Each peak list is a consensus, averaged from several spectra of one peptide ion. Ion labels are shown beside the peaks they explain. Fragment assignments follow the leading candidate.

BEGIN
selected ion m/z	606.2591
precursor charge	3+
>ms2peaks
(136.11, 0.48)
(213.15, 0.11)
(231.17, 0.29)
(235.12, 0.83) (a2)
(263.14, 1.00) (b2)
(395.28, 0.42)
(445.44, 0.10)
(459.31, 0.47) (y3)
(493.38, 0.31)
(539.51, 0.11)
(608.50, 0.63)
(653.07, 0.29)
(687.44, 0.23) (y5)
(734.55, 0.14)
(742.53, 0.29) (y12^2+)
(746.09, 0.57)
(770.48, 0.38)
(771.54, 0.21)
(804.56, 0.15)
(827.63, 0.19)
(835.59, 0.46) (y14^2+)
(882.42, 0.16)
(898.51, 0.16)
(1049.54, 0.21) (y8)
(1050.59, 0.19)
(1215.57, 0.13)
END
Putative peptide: FDAGFTESQM(ox)LDHM(ox)R
Assignment confidence: strong, 90%
Theoretical neutral mass: 1815.7556 Da; Stretches of unproven order: G4-E7, S8-M10, L11-D12, H13-R15

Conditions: Sample from Zea mays. Fragmentation was done with HCD. The fragment scans are low resolution (about ±0.5 m/z).